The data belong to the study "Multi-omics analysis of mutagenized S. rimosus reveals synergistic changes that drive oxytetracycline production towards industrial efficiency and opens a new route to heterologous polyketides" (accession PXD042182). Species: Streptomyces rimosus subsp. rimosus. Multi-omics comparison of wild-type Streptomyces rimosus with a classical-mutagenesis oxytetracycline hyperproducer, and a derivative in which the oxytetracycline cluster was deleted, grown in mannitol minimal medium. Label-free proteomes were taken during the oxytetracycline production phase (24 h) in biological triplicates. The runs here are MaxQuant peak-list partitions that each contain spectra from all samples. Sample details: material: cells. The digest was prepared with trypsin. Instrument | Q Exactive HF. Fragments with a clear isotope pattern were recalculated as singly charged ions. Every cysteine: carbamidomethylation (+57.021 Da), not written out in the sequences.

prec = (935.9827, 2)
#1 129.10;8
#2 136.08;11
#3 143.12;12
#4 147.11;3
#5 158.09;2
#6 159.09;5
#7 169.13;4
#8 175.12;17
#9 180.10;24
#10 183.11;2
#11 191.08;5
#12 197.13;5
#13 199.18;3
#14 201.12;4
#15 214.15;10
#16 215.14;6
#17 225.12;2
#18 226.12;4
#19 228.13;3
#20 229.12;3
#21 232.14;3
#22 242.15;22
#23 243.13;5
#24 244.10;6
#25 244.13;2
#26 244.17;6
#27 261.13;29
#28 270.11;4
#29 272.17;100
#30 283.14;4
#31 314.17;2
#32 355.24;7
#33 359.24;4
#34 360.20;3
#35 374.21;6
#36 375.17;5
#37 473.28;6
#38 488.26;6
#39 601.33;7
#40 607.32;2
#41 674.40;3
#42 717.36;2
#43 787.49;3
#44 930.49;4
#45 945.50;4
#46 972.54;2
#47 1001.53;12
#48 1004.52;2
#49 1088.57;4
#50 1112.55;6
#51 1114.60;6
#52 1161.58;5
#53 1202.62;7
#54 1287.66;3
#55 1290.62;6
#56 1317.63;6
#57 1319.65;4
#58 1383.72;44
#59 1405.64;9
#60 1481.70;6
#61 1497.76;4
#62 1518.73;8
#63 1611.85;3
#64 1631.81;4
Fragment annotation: y2 = 272.17, b13 = 1383.72, b2 = 261.13, y1 = 175.12, y9 = 1001.53, y5 = 601.33, b3 = 374.21, b4 = 488.26, internal-TL = 215.14, b2-CH4SO = 197.13, internal-M(+15.99)LN = 375.17, y8 = 930.49, y14 = 1497.76, internal-PGD = 270.11, internal-DI-CO = 201.12, internal-DI = 229.12, internal-LN = 228.13, y1-NH3 = 158.09
What it could be:
* IM(+15.99)LNPGDIATLDLTDPR (confidence 99%)
Mods: oxidation on M2; Molecular formula: C80H135N21O28S; Theoretical neutral mass: 1869.9506 Da; Precursor mass error: +0.1 ppm; Matched intensity: 51%; Backbone bonds with an ion: 9 of 16; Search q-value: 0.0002